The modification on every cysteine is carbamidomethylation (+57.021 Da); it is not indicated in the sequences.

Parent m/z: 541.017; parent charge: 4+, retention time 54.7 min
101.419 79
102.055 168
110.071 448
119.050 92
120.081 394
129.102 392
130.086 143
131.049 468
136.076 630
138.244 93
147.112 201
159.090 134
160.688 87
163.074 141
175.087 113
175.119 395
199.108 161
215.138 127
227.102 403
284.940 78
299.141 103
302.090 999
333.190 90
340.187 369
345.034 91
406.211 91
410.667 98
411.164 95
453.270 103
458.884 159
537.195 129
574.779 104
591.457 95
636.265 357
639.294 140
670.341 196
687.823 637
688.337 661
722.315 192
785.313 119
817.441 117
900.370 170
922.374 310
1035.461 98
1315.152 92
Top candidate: KIEETSVPEIIHEDDGGHR (90%)
Share of listed intensity explained: 31%; Bonds covered: 7 of 18; Order not fixed by the main ion series: K1-V7, E13-H18
Identified fragments:
m/z 175.119: y1
m/z 785.313: y7
m/z 922.374: y8
m/z 1035.461: y9
m/z 574.779: y10++
m/z 639.294: y11++
m/z 687.823: y12++
m/z 458.884: y12+++
m/z 670.341: b6-H2O
m/z 340.187: internal PEI
m/z 453.270: internal PEII
m/z 102.055: E immonium
m/z 110.071: H immonium

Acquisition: Sample organism: Arabidopsis thaliana. The sample: strain: Columbia-0; genotype: wild type. The proteins had been digested by trypsin. Tandem mass spectra were obtained on Q Exactive HF by means of HCD fragmentation.